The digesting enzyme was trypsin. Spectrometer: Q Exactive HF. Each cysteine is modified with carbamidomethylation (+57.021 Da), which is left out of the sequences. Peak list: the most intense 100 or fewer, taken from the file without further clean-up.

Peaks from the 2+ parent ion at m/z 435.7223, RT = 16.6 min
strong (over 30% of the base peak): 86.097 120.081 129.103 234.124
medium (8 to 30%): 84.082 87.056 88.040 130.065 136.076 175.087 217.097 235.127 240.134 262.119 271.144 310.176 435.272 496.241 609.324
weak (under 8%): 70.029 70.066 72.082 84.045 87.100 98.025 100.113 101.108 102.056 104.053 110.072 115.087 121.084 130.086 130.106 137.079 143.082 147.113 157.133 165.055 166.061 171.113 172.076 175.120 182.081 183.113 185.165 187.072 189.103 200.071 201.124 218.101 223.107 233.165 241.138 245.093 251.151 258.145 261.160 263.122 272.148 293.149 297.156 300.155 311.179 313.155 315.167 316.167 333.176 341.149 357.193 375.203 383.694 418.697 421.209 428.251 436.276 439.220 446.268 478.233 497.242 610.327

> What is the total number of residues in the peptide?
A total of 7 residues.

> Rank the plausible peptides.
NFLGEKY (confidence 0.98)

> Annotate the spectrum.
234.124: a2
120.081: imm. F
86.097: imm. L/I
310.176: y2
136.076: imm. Y
496.241: y4
84.082: imm. K-NH3
240.134: int EK-H2O
87.056: a1
262.119: b2
609.324: y5
235.127: a2 13C
182.081: y1
102.056: imm. E
233.165: int FL-CO
121.084: imm. F 13C
497.242: y4 13C
171.113: int LG
315.167: int GEK
245.093: b2-NH3
300.155: int LGE
375.203: b3
297.156: int GEK-H2O
293.149: y2-NH3
311.179: y2 13C
610.327: y5 13C
258.145: int EK
84.045: imm. E-H2O
187.072: int GE
263.122: b2 13C
87.100: imm. L/I 13C
421.209: y3-H2O
478.233: y4-H2O
357.193: b3-H2O
137.079: imm. Y 13C
241.138: int EK-H2O 13C
439.220: y3
428.251: int LGEK
101.108: imm. K
261.160: int FL

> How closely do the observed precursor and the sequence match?
Expected m/z 435.7214; deviation +2.0 ppm.